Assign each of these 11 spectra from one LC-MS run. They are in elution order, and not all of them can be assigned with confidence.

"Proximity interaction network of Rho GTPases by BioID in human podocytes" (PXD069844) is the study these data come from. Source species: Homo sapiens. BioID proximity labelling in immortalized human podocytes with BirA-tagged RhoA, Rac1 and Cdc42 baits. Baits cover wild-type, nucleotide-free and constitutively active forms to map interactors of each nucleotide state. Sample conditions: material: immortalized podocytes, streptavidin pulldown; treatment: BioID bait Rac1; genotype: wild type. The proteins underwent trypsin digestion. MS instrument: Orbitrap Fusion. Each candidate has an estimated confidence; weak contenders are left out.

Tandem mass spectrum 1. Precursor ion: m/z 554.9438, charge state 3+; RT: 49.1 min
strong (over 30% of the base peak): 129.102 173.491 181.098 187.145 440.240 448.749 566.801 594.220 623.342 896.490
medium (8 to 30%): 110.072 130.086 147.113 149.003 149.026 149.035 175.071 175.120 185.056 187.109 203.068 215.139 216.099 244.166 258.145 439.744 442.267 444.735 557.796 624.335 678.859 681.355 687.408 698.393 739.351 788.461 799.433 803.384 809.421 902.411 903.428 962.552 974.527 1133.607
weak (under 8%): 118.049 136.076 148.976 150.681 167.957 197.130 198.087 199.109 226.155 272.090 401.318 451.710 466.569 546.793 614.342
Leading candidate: DSSQLGTDATK[+58.0055]EKPK
Confidence in the match: long shot, 35%
Other candidates: DSSQLGTDATKEK[+58.0055]PK, long shot, 35%
Precursor neutral mass: 1661.810 Da
Peak annotations, taking the likeliest candidate:
* 129.102 = y1-18
* 130.086 = y1-17
* 147.113 = y1
* 175.071 = a2
* 185.056 = b2-18
* 203.068 = b2
* 226.155 = y2-18
* 244.166 = y2
* 272.090 = b3-18
* 557.796 = y10-18^2+
* 566.801 = y10^2+
* 614.342 = y11-18^2+
* 623.342 = y11^2+
* 678.859 = y12-17^2+
* 687.408 = y5
* 788.461 = y6
* 974.527 = y8

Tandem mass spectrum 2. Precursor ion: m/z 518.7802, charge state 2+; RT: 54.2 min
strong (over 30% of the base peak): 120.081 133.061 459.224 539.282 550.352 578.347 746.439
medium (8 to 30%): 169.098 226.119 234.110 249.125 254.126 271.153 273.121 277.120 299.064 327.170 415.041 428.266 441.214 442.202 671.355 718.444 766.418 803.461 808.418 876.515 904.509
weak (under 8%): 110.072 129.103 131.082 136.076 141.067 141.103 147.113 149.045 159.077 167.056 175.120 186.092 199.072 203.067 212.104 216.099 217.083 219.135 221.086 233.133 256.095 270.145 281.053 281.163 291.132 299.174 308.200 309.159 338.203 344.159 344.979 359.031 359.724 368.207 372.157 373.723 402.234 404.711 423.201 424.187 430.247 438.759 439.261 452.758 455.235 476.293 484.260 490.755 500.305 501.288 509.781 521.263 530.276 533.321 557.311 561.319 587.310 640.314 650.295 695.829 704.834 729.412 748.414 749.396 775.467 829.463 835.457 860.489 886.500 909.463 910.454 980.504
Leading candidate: NRPPLPAGTN
Confidence in the match: near certain, 99%
Elemental formula: C44H73N15O14
Precursor neutral mass: 1035.546 Da
Termini: one end was not made by the enzyme
Peak annotations:
* 131.082 = internal GT-28
* 133.061 = y1
* 141.067 = internal GT-18
* 141.103 = internal PA-28
* 159.077 = internal GT
* 169.098 = internal PA
* 216.099 = y2-18
* 217.083 = y2-17
* 226.119 = internal PAG
* 234.110 = y2
* 254.126 = b2-17
* 271.153 = b2
* 273.121 = y3-18
* 281.163 = b5-17^2+
* 291.132 = y3
* 308.200 = internal PPL
* 327.170 = internal PAGT
* 338.203 = b6^2+
* 344.159 = y4-18
* 368.207 = b3
* 373.723 = b7^2+
* 402.234 = b8^2+
* 441.214 = y5-18
* 442.202 = y5-17
* 452.758 = b9^2+
* 459.224 = y5
* 476.293 = internal PPLPA
* 509.781 = precursor-18^2+
* 550.352 = a5
* 561.319 = b5-17
* 578.347 = b5
* 718.444 = a7
* 729.412 = b7-17
* 746.439 = b7
* 749.396 = y8-17
* 766.418 = y8
* 775.467 = a8
* 803.461 = b8
* 876.515 = a9
* 886.500 = b9-18
* 904.509 = b9

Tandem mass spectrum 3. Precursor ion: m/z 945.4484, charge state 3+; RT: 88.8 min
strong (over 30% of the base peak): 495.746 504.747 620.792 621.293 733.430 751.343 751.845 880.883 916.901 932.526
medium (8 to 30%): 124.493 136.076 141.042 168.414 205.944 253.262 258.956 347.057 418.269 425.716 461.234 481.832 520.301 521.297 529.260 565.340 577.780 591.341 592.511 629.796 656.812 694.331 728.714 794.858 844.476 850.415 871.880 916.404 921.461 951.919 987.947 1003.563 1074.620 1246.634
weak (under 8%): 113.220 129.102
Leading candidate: [+27.9949]-RVVHASGDASYSAGDSGDAAAQPAFTGIK
Confidence in the match: likely, 80%
Precursor neutral mass: 2833.323 Da
Peak annotations:
* 129.102 = y1-18
* 136.076 = Imm-Y
* 418.269 = y4
* 425.716 = b8^2+
* 461.234 = b9^2+
* 495.746 = b10-18^2+
* 504.747 = b10^2+
* 520.301 = b4
* 565.340 = y5
* 591.341 = b5
* 620.792 = b12-18^2+
* 621.293 = b12-18^2+ M+1
* 629.796 = b12^2+
* 733.430 = y7
* 751.343 = b15^2+
* 751.845 = b15^2+ M+1
* 794.858 = b16^2+
* 850.415 = b8
* 871.880 = b18-18^2+
* 880.883 = b18^2+
* 916.404 = b19^2+
* 916.901 = b19^2+ M+1
* 921.461 = b9
* 932.526 = y9
* 951.919 = b20^2+
* 1003.563 = y10

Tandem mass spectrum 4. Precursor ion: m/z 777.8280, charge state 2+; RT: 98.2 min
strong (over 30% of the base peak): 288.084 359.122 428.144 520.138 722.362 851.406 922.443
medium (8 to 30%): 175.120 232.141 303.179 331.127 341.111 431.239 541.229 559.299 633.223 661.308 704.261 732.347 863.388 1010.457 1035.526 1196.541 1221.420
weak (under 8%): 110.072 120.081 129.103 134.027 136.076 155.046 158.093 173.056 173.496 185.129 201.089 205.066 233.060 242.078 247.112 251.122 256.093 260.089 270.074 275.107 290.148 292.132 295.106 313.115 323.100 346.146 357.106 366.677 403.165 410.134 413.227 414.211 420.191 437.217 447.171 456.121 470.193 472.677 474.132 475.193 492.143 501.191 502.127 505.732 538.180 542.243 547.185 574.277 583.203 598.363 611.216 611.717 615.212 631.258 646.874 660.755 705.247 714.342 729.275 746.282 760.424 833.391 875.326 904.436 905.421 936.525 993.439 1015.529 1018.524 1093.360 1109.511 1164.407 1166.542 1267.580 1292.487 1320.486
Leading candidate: [+27.9949]-SGDAC[+58.0055]IAEYQQAGR
Confidence in the match: very likely, 85%
Other candidates: S[+27.9949]GDAC[+58.0055]IAEYQQAGR, long shot, 5%
Elemental formula: C62H95N19O26S
Precursor neutral mass: 1553.641 Da
Peak annotations, taking the likeliest candidate:
* 136.076 = Imm-Y
* 155.046 = b2-18
* 158.093 = y1-17
* 173.056 = b2
* 175.120 = y1
* 185.129 = internal IA
* 201.089 = internal AE
* 205.066 = internal AC[+58.0055]-28
* 232.141 = y2
* 233.060 = internal AC[+58.0055]
* 247.112 = internal C[+58.0055]I-28
* 260.089 = a3
* 270.074 = b3-18
* 275.107 = internal C[+58.0055]I
* 288.084 = b3
* 292.132 = internal YQ
* 303.179 = y3
* 331.127 = a4
* 341.111 = b4-18
* 346.146 = internal AC[+58.0055]I
* 359.122 = b4
* 413.227 = y4-18
* 414.211 = y4-17
* 420.191 = internal YQQ
* 431.239 = y4
* 492.143 = a5
* 502.127 = b5-18
* 520.138 = b5
* 559.299 = y5
* 615.212 = b6-18
* 633.223 = b6
* 704.261 = b7
* 722.362 = y6
* 833.391 = y7-18
* 851.406 = y7
* 904.436 = y8-18
* 905.421 = y8-17
* 922.443 = y8
* 1035.526 = y9
* 1196.541 = y10
* 1267.580 = y11

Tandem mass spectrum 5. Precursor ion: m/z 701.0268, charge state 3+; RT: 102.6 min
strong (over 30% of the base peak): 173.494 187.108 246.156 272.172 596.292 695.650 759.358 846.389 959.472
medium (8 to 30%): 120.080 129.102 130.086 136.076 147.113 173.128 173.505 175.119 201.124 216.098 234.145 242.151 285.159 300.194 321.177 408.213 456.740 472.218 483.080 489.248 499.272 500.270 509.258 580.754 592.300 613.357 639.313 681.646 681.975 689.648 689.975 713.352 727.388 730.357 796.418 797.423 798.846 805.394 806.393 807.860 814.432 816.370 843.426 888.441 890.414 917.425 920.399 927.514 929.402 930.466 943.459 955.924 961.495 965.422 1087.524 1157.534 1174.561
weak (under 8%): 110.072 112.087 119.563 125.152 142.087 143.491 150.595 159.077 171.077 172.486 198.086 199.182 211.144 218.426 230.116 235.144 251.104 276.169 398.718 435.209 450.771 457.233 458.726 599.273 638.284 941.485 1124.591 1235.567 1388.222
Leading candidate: LK[+58.0055]EALNSLSQLSYSTSSSK
Confidence in the match: likely, 75%
Precursor neutral mass: 2100.059 Da
Peak annotations:
* 129.102 = y1-18
* 130.086 = y1-17
* 136.076 = Imm-Y
* 142.087 = b2-17^2+
* 147.113 = y1
* 234.145 = y2
* 300.194 = b2
* 321.177 = y3
* 398.718 = b7-18^2+
* 408.213 = y4
* 499.272 = b9-17^2+
* 500.270 = b4
* 509.258 = y5
* 596.292 = y6
* 613.357 = b5
* 727.388 = b6
* 759.358 = y7
* 796.418 = b7-18
* 814.432 = b7
* 846.389 = y8
* 927.514 = b8
* 959.472 = y9
* 1087.524 = y10
* 1124.591 = b10-18
* 1157.534 = y11-17
* 1174.561 = y11

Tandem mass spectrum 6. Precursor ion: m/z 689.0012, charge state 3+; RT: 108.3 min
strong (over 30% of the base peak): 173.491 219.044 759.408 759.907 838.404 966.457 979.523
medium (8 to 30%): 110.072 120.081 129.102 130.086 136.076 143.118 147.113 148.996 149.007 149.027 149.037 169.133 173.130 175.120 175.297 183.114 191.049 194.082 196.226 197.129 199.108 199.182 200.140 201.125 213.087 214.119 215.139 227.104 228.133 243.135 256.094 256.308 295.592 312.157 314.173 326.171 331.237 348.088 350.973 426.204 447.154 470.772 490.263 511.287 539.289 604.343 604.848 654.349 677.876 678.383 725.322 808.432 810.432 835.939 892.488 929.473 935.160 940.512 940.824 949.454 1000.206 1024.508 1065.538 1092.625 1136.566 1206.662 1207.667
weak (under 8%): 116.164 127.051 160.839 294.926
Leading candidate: GC[+58.0055]EVTPDVNISGQK[+58.0055]FNIK
Confidence in the match: likely, 65%
Precursor neutral mass: 2063.982 Da
Peak annotations:
* 120.081 = Imm-F
* 129.102 = y1-18
* 130.086 = y1-17
* 147.113 = y1
* 191.049 = a2
* 219.044 = b2
* 312.157 = internal PDV
* 348.088 = b3
* 447.154 = b4
* 490.263 = y8^2+
* 759.408 = y13^2+
* 759.907 = y13^2+ M+1
* 892.488 = y7
* 979.523 = y8
* 1092.625 = y9
* 1206.662 = y10
* 1207.667 = y10 M+1

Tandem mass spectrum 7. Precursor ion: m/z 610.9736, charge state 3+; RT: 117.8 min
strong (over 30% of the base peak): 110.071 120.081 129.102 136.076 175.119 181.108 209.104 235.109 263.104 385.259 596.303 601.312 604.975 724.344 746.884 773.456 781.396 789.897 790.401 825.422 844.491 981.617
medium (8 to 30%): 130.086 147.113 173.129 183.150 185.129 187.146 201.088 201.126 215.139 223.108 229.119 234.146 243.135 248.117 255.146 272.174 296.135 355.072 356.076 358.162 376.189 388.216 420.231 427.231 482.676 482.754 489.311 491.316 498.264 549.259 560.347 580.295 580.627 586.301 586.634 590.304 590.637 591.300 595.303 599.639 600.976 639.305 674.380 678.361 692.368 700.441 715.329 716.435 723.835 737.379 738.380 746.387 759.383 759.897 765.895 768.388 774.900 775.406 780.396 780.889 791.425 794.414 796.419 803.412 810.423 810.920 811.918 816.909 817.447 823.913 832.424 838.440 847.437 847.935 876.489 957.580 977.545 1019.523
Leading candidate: no confident match
Precursor neutral mass: 1829.899 Da

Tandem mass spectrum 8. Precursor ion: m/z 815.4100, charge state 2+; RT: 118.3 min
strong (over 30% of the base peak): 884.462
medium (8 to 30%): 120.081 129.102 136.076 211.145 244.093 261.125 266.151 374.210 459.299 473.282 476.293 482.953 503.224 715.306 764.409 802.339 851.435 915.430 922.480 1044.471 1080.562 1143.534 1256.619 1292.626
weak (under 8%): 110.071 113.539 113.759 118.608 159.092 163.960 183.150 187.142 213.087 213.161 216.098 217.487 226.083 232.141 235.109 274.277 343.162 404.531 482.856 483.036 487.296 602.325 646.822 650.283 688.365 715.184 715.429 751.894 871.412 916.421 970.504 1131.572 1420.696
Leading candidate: LPYLVELSPDGSD[-18.0106]SR
Confidence in the match: toss-up, 40%
Other candidates: LPYLVELSPDGS[-18.0106]DSR, long shot, 20%; LPYLVELSPDGSDS[-18.0106]R, long shot, 20%
Precursor neutral mass: 1628.805 Da
Peak annotations, taking the likeliest candidate:
* 136.076 = Imm-Y
* 183.150 = a2
* 211.145 = b2
* 374.210 = b3
* 459.299 = a4
* 473.282 = internal PYLV
* 487.296 = b4
* 503.224 = y5
* 602.325 = internal PYLVE
* 715.306 = y7
* 802.339 = y8
* 915.430 = y9
* 1044.471 = y10
* 1143.534 = y11
* 1256.619 = y12

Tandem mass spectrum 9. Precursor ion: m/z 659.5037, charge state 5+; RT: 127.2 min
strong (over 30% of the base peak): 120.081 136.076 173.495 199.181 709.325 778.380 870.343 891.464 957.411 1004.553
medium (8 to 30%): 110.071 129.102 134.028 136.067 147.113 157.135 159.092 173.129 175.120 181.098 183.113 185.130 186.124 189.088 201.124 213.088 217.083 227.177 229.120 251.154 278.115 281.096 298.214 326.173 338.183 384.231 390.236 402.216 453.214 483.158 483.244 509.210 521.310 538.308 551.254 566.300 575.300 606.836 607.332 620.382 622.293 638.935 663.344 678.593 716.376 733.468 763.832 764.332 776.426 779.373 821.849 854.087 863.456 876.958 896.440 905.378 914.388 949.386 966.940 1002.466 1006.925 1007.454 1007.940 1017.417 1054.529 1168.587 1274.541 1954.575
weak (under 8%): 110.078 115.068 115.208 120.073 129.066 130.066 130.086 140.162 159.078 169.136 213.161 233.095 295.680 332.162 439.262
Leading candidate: LDSLHPDLIYNVSWNHN[+0.9840]GSLFC[+58.0055]SAC[+58.0055]KDK
Confidence in the match: very likely, 85%
Elemental formula: C144H213N37O48S2
Precursor neutral mass: 3292.482 Da
Peak annotations:
* 110.071 = Imm-H
* 120.081 = Imm-F
* 129.102 = y1-18
* 130.086 = y1-17
* 136.076 = Imm-Y
* 147.113 = y1
* 159.078 = internal SA
* 159.092 = Imm-W
* 199.181 = internal LI-28
* 201.124 = a2
* 213.088 = internal PD
* 227.177 = internal LI
* 229.120 = b2
* 251.154 = internal LH
* 278.115 = internal YN
* 326.173 = internal PDL
* 338.183 = internal SLH
* 390.236 = y3
* 439.262 = internal PDLI
* 453.214 = internal DSLH
* 509.210 = y8^2+
* 551.254 = y4
* 566.300 = b5
* 575.300 = b10-18^2+
* 622.293 = y5
* 663.344 = b6
* 709.325 = y6
* 763.832 = y13^2+
* 764.332 = y13^2+ M+1
* 778.380 = b7
* 870.343 = y7
* 891.464 = b8
* 905.378 = y15-17^2+
* 957.411 = y16^2+
* 1004.553 = b9
* 1006.925 = y17^2+
* 1017.417 = y8
* 1274.541 = y11

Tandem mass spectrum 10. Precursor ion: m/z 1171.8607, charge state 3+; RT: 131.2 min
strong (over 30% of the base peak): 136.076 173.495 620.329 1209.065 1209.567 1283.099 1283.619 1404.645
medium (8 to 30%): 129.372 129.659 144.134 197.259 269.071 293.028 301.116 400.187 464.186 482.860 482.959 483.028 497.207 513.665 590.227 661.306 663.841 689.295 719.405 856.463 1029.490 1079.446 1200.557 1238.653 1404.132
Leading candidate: GSYNGQVGWFPSN[+0.9840]YVTEEGDSPLGDHVGSLSEK
Confidence in the match: toss-up, 40%
Precursor neutral mass: 3512.560 Da
Peak annotations:
* 136.076 = Imm-Y
* 590.227 = b6-17
* 620.329 = y6
* 689.295 = b7-17
* 719.405 = y7
* 856.463 = y8
* 1200.557 = y23-18^2+
* 1209.567 = y23^2+
* 1238.653 = y12
* 1283.099 = y24^2+
* 1404.645 = y26^2+

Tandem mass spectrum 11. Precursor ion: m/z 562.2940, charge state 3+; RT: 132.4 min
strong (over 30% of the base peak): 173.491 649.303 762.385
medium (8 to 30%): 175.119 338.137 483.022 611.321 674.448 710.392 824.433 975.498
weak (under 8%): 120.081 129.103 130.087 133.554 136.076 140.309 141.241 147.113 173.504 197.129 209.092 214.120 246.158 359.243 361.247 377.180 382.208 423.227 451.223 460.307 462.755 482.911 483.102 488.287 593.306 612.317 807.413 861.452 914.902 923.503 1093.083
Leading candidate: PGVQSAAVNVIC[+58.0055]ELAR
Confidence in the match: near certain, 99%
Elemental formula: C71H121N21O24S
Precursor neutral mass: 1683.860 Da
Termini: one end was not made by the enzyme
Peak annotations:
* 175.119 = y1
* 214.120 = internal VN
* 246.158 = y2
* 359.243 = y3
* 382.208 = b4
* 488.287 = y4
* 593.306 = b7-18
* 611.321 = b7
* 649.303 = y5
* 710.392 = b8
* 762.385 = y6
* 807.413 = b9-17
* 824.433 = b9
* 861.452 = y7
* 923.503 = b10
* 975.498 = y8